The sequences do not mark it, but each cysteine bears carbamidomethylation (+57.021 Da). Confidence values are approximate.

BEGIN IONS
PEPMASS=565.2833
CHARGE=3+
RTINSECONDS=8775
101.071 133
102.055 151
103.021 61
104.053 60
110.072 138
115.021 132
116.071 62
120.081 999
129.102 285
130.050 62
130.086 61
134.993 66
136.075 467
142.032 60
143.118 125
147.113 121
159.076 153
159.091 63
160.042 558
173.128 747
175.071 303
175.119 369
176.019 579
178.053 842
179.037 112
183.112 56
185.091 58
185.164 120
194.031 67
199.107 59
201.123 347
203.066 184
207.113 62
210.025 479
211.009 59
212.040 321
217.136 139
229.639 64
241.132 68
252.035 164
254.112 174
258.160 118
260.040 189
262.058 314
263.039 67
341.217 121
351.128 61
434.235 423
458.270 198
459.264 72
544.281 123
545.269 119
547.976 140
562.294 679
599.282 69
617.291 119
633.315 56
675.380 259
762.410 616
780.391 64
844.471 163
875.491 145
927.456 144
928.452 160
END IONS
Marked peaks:
175.119,y1 +R
434.235,y4 +SAT
562.294,y5 +Q
675.380,y6 +I
762.410,y7 +S
875.491,y8 +I
203.066,b2 +DS
544.281,y5-H2O
545.269,y5-NH3
175.071,a2
617.291,PSSPTF internal
101.071,immonium Q
120.081,immonium F
Sequences that fit:
1) DSPSSPTFISIQSATR, probability 0.90
Modified residues: none
Molecular formula: C72H116N20O27
Matched intensity: 33%
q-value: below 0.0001
Species: Homo sapiens
Observed mass: 1692.828 Da
Order not fixed by the main ion series: D1-S2, P3-F8, S13-T15

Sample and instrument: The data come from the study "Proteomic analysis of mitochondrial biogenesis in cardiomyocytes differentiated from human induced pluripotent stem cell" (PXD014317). The study covers Homo sapiens and Mus musculus. Conditions of this sample: material: iPSC-derived cardiomyocytes; time: day 105 of differentiation; extract: mitochondria-enriched protein extract. The protein sample was treated with trypsin for digestion. The instrument was Q Exactive.